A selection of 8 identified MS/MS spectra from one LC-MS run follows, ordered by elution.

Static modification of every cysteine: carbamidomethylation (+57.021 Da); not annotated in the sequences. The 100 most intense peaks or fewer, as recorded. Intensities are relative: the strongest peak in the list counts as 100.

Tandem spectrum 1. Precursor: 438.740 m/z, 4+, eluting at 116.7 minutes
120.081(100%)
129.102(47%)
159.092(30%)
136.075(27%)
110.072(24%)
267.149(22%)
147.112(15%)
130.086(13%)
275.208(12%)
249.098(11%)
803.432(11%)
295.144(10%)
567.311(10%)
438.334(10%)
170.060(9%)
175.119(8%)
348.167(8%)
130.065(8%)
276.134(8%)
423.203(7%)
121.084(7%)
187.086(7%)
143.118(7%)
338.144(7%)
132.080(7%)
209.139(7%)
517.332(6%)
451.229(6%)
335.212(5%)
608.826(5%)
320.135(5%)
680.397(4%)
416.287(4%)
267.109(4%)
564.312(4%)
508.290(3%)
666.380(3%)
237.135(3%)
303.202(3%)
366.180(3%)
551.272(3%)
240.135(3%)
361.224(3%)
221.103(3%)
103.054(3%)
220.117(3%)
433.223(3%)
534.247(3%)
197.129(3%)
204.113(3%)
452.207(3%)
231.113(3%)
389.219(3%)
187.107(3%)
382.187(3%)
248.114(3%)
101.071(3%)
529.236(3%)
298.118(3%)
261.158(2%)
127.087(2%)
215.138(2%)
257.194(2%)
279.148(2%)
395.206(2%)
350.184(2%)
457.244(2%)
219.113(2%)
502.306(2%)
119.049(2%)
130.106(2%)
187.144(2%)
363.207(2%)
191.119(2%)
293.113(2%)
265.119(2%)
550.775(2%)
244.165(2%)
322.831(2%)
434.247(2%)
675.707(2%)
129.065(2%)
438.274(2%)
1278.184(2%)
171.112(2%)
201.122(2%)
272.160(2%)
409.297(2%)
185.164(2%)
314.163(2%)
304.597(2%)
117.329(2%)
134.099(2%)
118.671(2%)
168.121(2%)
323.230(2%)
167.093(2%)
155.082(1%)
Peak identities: 120.081 imm F, 129.102 y1-H2O, 159.092 imm W, 136.075 imm Y, 110.072 imm H, 267.149 a2, 147.112 y1, 130.086 y1-NH3, 275.208 y2, 803.432 y6, 295.144 b2, 567.311 y4, 348.167 b3-H2O, 276.134 int. FAG, 423.203 b4, 121.084 imm F+i, 143.118 int. GI-CO, 209.139 int. HV-CO, 608.826 y9(2+), 666.380 y5, 237.135 int. HV, 366.180 b3, 551.272 int. VWQH, 452.207 int. WQH, 389.219 int. FAGI, 101.071 imm Q, 529.236 int. HVYE, 395.206 a4, 457.244 y7-H2O(2+), 219.113 int. FA, 130.106 y1-H2O+i, 191.119 int. FA-CO, 293.113 int. YE, 265.119 int. YE-CO, 550.775 y8-NH3(2+), 129.065 int. AG, 171.112 int. GI
Best candidate: FFAGIVWQHVYEKK [good]
Explained intensity: 67%; From protein: RAC-alpha serine/threonine-protein kinase (AKT1, P31749); Order not shown by the fragments: V6-Q8, Y11-E12

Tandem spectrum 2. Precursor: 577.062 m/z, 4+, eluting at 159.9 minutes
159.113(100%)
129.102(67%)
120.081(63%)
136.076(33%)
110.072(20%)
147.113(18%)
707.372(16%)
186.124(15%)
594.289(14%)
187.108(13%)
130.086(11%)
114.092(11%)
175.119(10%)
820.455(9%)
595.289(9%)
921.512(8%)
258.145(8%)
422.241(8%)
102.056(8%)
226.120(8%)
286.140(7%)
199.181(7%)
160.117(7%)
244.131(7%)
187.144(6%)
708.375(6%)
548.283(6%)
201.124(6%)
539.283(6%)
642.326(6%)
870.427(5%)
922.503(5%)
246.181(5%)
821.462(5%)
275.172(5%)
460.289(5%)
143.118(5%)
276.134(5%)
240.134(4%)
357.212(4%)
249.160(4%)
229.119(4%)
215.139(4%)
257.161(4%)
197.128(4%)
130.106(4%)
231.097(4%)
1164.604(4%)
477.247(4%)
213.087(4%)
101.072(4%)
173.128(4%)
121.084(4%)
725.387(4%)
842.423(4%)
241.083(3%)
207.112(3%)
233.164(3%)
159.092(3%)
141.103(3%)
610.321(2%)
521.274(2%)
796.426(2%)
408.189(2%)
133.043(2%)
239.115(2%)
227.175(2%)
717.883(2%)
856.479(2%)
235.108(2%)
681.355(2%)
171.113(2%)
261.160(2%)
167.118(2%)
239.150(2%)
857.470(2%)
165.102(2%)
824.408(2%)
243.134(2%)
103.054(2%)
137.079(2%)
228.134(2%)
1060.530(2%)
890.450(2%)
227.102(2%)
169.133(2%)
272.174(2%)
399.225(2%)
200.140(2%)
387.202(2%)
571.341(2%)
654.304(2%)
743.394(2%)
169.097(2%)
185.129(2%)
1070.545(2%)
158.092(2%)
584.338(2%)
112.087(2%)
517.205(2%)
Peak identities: 159.113 a2, 129.102 y1-H2O, 120.081 imm F, 147.113 y1, 707.372 y6, 186.124 int. GK, 594.289 y5, 187.108 b2, 130.086 y1-NH3, 820.455 y7, 595.289 y5+i, 921.512 y8, 258.145 y2-NH3, 422.241 y3, 102.056 imm E, 286.140 int. IDG, 199.181 int. II-CO, 160.117 a2+i, 244.131 int. DK, 187.144 int. TI-CO, 708.375 y6+i, 201.124 int. VE-CO, 821.462 y7+i, 275.172 y2, 143.118 int. GI-CO, 276.134 int. FQ, 357.212 int. KID, 229.119 int. VE, 215.139 int. TI, 257.161 y2-H2O, 197.128 int. TI-H2O, 130.106 y1-H2O+i, 101.072 imm Q, 121.084 imm F+i, 725.387 b7-H2O, 227.175 int. II, 856.479 b16(2+), 171.113 int. GI, 399.225 int. IDGI, 743.394 b7, 169.097 b2-H2O
Best candidate: SVEEGKIDGIIDKTIIGDFQK [firm]
Explained intensity: 68%; From protein: Synapse-associated protein 1 (SYAP1, Q96A49); Order not shown by the fragments: S1-V2, E3-I7, D8-K13, G17-D18

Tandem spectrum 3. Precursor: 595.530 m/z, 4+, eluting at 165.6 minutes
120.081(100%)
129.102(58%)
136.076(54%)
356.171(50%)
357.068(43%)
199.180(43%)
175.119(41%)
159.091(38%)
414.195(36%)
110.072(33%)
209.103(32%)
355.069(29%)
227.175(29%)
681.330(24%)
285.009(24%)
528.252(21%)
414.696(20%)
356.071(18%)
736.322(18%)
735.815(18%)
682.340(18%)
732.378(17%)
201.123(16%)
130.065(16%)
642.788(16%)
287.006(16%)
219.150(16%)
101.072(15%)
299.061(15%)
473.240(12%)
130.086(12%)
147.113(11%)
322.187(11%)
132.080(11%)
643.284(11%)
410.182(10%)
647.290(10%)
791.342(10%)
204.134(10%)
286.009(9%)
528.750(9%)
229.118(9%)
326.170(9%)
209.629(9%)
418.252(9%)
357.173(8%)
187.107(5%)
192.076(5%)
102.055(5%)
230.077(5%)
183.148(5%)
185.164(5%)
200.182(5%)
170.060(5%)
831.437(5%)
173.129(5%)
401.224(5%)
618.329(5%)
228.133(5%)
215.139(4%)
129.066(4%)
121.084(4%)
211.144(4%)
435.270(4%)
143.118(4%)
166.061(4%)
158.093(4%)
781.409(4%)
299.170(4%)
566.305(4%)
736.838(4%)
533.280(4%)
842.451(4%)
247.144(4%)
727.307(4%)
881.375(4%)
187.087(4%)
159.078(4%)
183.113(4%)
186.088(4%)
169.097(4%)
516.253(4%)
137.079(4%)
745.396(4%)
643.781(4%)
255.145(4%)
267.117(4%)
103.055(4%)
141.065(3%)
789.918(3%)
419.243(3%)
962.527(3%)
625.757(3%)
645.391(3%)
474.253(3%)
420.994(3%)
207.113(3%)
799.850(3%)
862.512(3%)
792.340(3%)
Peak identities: 120.081 imm F, 136.076 imm Y, 356.171 b3, 175.119 y1, 159.091 imm W, 414.195 y6(2+), 110.072 imm H, 209.103 b2, 681.330 b6, 528.252 y8(2+), 414.696 y6(2+)+i, 736.322 y11(2+)+i, 735.815 y11(2+), 682.340 b6+i, 201.123 int. LD-CO, 642.788 y10(2+), 101.072 imm Q, 473.240 int. FPLD, 643.284 y10(2+)+i, 647.290 y5-NH3, 791.342 y12-NH3(2+), 528.750 y8(2+)+i, 229.118 int. LD, 326.170 int. PLD, 209.629 y3(2+), 418.252 y3, 357.173 b3+i, 230.077 int. ND, 183.148 int. PL-CO, 401.224 y3-NH3, 228.133 int. VQ, 121.084 imm F+i, 211.144 int. PL, 158.093 y1-NH3, 566.305 b5, 533.280 y4, 727.307 y11-NH3(2+), 516.253 y4-NH3, 137.079 imm Y+i, 643.781 y10(2+)+2i, 799.850 y12(2+)
Best candidate: AHFPLDVQWNDLDYMDSRR at M+1 [good]
Explained intensity: 56%; From protein: Lysosomal alpha-glucosidase (GAA, P10253); Order not shown by the fragments: A1-H2, P4-L5, N10-D11, L12-D13, Y14-M15, S17-R18

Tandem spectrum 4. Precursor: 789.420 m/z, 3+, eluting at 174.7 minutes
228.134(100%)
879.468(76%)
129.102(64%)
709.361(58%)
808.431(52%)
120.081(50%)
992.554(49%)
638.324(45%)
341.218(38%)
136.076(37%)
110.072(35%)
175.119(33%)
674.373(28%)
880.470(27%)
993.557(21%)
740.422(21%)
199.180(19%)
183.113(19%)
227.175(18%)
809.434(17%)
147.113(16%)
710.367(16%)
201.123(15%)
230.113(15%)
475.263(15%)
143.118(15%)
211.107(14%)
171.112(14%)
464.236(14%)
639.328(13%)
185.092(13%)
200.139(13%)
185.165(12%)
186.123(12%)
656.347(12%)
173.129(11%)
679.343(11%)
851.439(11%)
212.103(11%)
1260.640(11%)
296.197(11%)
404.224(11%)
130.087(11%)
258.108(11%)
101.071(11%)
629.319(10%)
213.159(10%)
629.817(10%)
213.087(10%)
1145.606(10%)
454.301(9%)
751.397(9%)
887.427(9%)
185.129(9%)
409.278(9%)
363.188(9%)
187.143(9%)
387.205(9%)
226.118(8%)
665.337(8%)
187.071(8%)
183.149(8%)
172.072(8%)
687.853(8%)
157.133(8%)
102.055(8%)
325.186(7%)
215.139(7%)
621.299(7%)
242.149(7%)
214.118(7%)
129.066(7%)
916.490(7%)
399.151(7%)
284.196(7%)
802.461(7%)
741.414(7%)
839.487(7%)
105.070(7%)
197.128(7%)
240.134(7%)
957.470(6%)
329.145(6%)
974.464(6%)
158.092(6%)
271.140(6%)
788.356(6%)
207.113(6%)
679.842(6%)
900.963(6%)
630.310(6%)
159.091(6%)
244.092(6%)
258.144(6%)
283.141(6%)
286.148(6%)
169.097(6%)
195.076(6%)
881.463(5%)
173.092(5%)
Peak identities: 879.468 y8, 709.361 y6, 808.431 y7, 120.081 imm F, 992.554 y9, 638.324 y5, 136.076 imm Y, 175.119 y1, 880.470 y8+i, 993.557 y9+i, 809.434 y7+i, 710.367 y6+i, 230.113 b2, 475.263 y4, 639.328 y5+i, 679.343 b13-NH3(2+), 212.103 b2-H2O, 404.224 y3, 101.071 a1, 629.319 b12-H2O(2+), 629.817 b12-H2O(2+)+i, 213.087 b2-NH3, 887.427 b8-NH3, 687.853 b13(2+), 102.055 imm E, 621.299 y5-NH3, 242.149 int. AVA, 399.151 b4-NH3, 284.196 int. VLA, 240.134 int. SLG-H2O, 974.464 b9-NH3, 158.092 y1-NH3, 271.140 int. GNV, 679.842 b13-NH3(2+)+i, 258.144 int. SLG, 286.148 y2-NH3
Best candidate: QTEGFKNVSLGNVLAVAYATQR [good]
Explained intensity: 45%; From protein: Dipeptidyl peptidase 3 (DPP3, Q9NY33); Order not shown by the fragments: Q1-T2, E3-V13, T20-Q21

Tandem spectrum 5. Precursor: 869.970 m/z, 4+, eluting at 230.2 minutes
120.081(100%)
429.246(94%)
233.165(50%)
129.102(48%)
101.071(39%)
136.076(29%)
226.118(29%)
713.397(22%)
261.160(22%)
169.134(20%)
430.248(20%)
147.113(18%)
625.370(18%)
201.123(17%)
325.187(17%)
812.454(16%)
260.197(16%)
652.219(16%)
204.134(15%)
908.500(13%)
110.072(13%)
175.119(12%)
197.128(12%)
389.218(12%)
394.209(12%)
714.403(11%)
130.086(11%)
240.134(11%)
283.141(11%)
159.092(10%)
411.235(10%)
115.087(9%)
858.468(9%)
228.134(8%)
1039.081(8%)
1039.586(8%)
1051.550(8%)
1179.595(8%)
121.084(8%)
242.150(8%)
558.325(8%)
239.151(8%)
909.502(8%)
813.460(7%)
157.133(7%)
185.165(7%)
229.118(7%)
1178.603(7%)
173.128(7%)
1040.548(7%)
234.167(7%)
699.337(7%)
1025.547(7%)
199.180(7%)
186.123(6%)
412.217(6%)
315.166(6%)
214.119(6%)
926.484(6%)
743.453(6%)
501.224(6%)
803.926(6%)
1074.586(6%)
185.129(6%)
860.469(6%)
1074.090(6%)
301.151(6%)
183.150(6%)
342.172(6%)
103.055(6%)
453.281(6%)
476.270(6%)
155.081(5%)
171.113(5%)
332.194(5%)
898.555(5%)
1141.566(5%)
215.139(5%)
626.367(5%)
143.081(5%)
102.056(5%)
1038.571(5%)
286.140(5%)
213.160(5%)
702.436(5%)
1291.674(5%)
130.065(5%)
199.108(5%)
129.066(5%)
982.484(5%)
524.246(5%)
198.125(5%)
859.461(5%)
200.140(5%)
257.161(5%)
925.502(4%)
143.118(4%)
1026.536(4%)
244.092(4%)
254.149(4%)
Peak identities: 120.081 imm F, 429.246 y4, 233.165 a2, 129.102 y1-H2O, 101.071 imm Q, 713.397 b6, 261.160 b2, 430.248 y4+i, 147.113 y1, 625.370 y6, 325.187 int. QPV, 204.134 y2, 908.500 y8, 389.218 b3, 714.403 b6+i, 130.086 y1-NH3, 283.141 int. PQG, 159.092 imm W, 411.235 y4-H2O, 121.084 imm F+i, 909.502 y8+i, 234.167 a2+i, 186.123 y2-H2O, 412.217 y4-NH3, 315.166 y3-NH3, 803.926 y14(2+), 860.469 y15(2+), 453.281 int. PVQK, 332.194 y3, 626.367 y6+i, 102.056 imm E
Best candidate: FLQPVQKIDMNLTDLLGELQRDPWPVPQGK at M+1 [good]
Explained intensity: 53%; From protein: Protein transport protein Sec23A (SEC23A, Q15436); Order not shown by the fragments: F1-L2, P4-Q6, K7-L15, G17-D22, P23-W24, P25-V26

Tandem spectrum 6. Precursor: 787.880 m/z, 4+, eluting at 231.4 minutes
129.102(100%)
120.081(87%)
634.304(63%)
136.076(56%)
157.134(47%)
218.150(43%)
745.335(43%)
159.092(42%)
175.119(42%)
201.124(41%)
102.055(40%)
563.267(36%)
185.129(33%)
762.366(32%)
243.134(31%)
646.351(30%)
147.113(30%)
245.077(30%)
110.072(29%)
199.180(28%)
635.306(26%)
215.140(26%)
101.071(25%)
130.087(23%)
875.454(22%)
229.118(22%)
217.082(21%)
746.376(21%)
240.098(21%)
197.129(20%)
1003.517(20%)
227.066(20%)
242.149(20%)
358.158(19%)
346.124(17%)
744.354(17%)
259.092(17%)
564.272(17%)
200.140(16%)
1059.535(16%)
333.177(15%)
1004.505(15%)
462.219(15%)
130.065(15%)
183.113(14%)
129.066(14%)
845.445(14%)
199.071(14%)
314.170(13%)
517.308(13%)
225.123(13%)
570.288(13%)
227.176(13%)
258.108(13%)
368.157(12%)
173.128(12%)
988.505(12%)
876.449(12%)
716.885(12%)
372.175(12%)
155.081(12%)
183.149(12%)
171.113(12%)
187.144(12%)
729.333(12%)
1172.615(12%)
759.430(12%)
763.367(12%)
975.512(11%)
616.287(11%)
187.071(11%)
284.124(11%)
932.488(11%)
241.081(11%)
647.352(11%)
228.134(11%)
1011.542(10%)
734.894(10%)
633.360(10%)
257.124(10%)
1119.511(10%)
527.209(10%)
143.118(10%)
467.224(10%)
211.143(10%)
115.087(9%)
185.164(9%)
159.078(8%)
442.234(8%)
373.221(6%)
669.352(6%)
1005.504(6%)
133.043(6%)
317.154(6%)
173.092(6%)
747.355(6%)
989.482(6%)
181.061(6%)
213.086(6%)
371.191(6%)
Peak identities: 129.102 y1-H2O, 634.304 y6, 157.134 a2, 218.150 y2, 745.335 y7-NH3, 201.124 y2-NH3, 102.055 imm E, 563.267 y5, 185.129 b2, 762.366 y7, 147.113 y1, 635.306 y6+i, 101.071 imm Q, 130.087 y1-NH3, 875.454 y8, 358.158 int. VEE, 346.124 int. TED, 744.354 y7-H2O, 564.272 y5+i, 200.140 y2-H2O, 333.177 y3, 462.219 y4, 314.170 b3, 570.288 b5, 372.175 int. LEE, 763.367 y7+i, 616.287 y6-H2O, 1119.511 y10, 442.234 b4, 669.352 b6, 371.191 int. LEQ
Best candidate: ALEQQVEEMKTQLEELEDELQATEDAK at M+1 [good]
Explained intensity: 42%; From protein: Myosin-9 (MYH9, P35579); Order not shown by the fragments: A1-L2, E7-E17, D18-E19

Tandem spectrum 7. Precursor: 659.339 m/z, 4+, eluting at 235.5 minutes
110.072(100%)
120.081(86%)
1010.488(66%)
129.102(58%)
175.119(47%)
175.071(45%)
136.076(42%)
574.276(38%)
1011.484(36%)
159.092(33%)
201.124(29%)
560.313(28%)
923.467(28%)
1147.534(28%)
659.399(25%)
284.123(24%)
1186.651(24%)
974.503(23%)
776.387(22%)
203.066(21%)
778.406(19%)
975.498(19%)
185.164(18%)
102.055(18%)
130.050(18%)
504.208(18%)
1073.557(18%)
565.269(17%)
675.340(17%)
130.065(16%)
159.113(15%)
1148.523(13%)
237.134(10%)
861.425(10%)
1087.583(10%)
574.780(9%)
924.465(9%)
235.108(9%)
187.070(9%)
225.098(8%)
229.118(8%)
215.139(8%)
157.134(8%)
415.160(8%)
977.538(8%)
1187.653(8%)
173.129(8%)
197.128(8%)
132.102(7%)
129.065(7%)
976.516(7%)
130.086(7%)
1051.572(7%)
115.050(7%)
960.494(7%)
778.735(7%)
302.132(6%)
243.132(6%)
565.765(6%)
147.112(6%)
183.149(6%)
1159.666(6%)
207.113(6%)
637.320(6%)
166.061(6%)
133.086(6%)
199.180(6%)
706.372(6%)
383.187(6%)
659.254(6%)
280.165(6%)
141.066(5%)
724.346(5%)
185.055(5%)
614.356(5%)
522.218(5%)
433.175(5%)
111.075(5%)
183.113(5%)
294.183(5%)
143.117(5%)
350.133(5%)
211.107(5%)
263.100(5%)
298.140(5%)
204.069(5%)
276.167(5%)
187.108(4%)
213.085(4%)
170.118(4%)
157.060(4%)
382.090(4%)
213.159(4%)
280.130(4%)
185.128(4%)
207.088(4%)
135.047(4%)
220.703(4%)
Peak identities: 110.072 imm H, 120.081 imm F, 1010.488 y8, 175.119 y1, 175.071 a2, 574.276 y9(2+), 1011.484 y8+i, 159.092 imm W, 560.313 y4, 284.123 b3-H2O, 776.387 y6, 203.066 b2, 778.406 y18(3+), 185.164 int. VL-CO, 102.055 imm E, 565.269 y9-H2O(2+), 675.340 y5, 159.113 int. SV-CO, 237.134 int. VH, 574.780 y9(2+)+i, 235.108 int. SF, 225.098 int. HS, 215.139 int. EI-CO, 778.735 y18(3+)+i, 302.132 b3, 243.132 int. EI, 207.113 int. SF-CO, 383.187 y9(3+), 185.055 b2-H2O, 111.075 imm H+i, 204.069 b2+i, 187.108 int. SV, 213.159 int. VL, 207.088 int. HS-H2O
Best candidate: DSVLIREFWEIVHSFTDEQKR [good]
Explained intensity: 53%; From protein: Ubiquitin-protein ligase E3A (UBE3A, Q05086); Order not shown by the fragments: D1-S2, L4-V12, S14-F15, E18-K20

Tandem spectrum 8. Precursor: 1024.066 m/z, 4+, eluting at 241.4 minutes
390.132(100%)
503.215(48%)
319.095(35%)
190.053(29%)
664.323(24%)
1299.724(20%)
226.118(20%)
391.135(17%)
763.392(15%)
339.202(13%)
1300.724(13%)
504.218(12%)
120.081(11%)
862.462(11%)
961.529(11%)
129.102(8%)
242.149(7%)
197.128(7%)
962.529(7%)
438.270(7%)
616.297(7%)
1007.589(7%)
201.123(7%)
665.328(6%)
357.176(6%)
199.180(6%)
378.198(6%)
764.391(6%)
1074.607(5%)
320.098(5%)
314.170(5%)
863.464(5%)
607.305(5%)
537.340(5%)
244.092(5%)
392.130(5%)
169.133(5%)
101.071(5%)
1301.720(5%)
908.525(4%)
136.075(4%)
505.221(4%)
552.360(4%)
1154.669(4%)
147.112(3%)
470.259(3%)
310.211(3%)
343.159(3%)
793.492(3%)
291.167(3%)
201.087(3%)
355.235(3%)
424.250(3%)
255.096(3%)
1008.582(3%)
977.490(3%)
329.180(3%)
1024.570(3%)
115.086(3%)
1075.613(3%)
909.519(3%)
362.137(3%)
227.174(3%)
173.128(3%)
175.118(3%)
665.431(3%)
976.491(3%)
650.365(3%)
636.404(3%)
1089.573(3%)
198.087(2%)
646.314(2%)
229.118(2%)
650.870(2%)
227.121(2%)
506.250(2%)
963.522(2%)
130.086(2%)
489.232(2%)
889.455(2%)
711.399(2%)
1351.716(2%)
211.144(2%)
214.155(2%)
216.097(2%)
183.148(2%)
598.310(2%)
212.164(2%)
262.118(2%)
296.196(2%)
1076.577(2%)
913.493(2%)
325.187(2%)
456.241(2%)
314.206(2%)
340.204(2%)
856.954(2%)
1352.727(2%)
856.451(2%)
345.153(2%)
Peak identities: 390.132 b3, 503.215 b4, 319.095 b2, 190.053 b1, 664.323 y7, 1299.724 y13, 226.118 int. PQ, 391.135 b3+i, 763.392 y8, 339.202 int. QLP, 1300.724 y13+i, 504.218 b4+i, 120.081 imm F, 862.462 y9, 961.529 y10, 129.102 y1-H2O, 242.149 int. LQ, 197.128 int. PV, 962.529 y10+i, 438.270 int. PQIV, 616.297 b5, 201.123 int. TV, 665.328 y7+i, 357.176 int. LQD, 199.180 int. LI-CO, 378.198 y4, 764.391 y8+i, 1074.607 y11, 320.098 b2+i, 314.170 int. EAL, 863.464 y9+i, 607.305 y6, 537.340 int. PQIVV, 244.092 int. QD, 169.133 int. PV-CO, 101.071 imm Q, 1301.720 y13+2i, 505.221 b4+2i, 147.112 y1, 470.259 int. DIIQ, 310.211 int. IPV, 343.159 int. QDV, 291.167 y3, 201.087 int. EA, 355.235 int. IIQ, 255.096 b2-CH4SO, 329.180 int. TVGA, 1075.613 y11+i, 362.137 a3, 227.174 int. LI, 173.128 int. TV-CO, 665.431 int. PVINKL, 650.365 y13(2+), 636.404 int. PQIVVV, 198.087 int. NT-H2O, 646.314 y7-H2O, 229.118 int. DI, 650.870 y13(2+)+i, 227.121 int. PQ+i, 130.086 y1-NH3, 489.232 y5-NH3, 211.144 int. IP, 214.155 int. LQ-CO, 216.097 int. NT, 183.148 int. IP-CO, 262.118 int. FN, 456.241 int. LQDV, 340.204 int. QLP+i
Best candidate: (+42.01)-M(+15.99)EALIPVINKLQDVFNTVGADIIQLPQIVVVGTQSSGK [good]
Explained intensity: 87%; From protein: Dynamin-1-like protein (DNM1L, O00429); Order not shown by the fragments: P6-L25, P26-Q27, T33-Q34, S36-G37

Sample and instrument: Species of origin: Homo sapiens. Proteome study of primary human endothelial cells and fibroblasts activated with interleukin 1-beta, fractionated into secreted, cytoplasmic and nuclear proteins to define cell type-specific inflammatory signatures. This dataset holds the cytoplasmic fraction of stimulated dermal fibroblasts only. Recorded for this sample: material: primary fibroblasts; treatment: interleukin 1-beta; extract: cytoplasmic fraction; method: Q Exactive, data-dependent, label-free. Protein cleavage by trypsin. Fragmentation method: HCD.